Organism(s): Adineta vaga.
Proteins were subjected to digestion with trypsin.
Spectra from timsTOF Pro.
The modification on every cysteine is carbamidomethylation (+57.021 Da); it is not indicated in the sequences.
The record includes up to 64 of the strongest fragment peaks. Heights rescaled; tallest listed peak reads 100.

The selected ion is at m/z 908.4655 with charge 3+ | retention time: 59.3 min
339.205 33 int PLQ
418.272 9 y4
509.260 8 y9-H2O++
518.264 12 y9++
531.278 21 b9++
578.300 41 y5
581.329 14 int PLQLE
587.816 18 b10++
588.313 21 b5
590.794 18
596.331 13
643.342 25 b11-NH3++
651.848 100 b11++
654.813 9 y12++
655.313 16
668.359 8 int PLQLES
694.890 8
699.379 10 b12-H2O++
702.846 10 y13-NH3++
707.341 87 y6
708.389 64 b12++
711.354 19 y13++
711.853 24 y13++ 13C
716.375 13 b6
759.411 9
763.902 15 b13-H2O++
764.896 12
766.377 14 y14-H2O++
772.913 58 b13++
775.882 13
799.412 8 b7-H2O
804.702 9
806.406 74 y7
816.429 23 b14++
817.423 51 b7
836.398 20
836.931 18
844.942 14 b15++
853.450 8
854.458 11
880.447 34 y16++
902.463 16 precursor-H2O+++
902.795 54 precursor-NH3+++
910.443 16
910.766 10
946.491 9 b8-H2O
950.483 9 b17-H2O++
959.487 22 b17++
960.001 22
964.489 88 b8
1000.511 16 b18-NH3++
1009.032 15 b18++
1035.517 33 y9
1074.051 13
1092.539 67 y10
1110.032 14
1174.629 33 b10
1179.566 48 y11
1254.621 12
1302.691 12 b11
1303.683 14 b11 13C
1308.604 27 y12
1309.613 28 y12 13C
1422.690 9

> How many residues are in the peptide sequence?
24 residues.

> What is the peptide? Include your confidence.
KPAQYQTFPLQLESGQTVECTVAK
Est. probability: 0.99
Competing matches: none close

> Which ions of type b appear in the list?
b5, b6, b7, b8, b9, b10, b11, b12, b13, b14, b15, b17 and b18.